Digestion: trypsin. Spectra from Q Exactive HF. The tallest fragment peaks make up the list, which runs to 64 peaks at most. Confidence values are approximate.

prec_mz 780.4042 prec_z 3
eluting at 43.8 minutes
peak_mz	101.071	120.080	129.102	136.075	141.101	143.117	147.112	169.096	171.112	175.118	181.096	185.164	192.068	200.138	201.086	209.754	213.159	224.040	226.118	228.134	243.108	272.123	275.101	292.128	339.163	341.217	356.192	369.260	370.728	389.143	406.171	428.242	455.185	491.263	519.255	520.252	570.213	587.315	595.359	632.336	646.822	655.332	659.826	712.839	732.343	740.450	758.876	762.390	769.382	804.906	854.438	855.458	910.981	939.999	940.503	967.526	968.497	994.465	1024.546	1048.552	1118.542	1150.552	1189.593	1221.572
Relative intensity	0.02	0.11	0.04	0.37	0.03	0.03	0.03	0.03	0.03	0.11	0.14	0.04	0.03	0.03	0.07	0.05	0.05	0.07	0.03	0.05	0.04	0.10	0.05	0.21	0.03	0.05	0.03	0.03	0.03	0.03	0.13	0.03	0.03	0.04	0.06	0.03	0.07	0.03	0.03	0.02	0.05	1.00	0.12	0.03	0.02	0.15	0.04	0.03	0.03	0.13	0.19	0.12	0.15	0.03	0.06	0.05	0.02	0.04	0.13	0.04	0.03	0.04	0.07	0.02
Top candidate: YQNLLVAIDPNQDDQPALRR
ID confidence: 80%
Not ruled out: YQNILVAIDPNQDDQPALRR, probability 5%
Neutral mass: 2338.191 Da
Peak identities (best match): 655.332 is y(11)²⁺; 136.075 is Imm-Y; 292.128 is b(2); 854.438 is y(15)²⁺; 740.450 is y(6); 910.981 is y(16)²⁺; 1024.546 is y(18)²⁺; 804.906 is y(14)²⁺; 406.171 is b(3); 175.118 is y(1); 570.213 is int(PNQDD); 519.255 is b(4); 228.134 is int(NL); 646.822 is y(11)-NH3²⁺; 341.217 is int(NLL); 213.159 is int(LV); 967.526 is y(17)²⁺; 275.101 is b(2)-NH3; 185.164 is int(LV-CO); 243.108 is int(QN); 491.263 is a(4); 200.138 is int(NL-CO); 143.117 is int(VA-CO); 141.101 is int(PA-CO); 389.143 is b(3)-NH3; 356.192 is int(QNL); 769.382 is y(13)²⁺; 428.242 is y(7)²⁺; 455.185 is int(DPNQ); 226.118 is int(QP); 171.112 is int(VA); 169.096 is int(PA); 370.728 is y(6)²⁺; 712.839 is y(12)²⁺; 632.336 is b(5); 101.071 is Imm-Q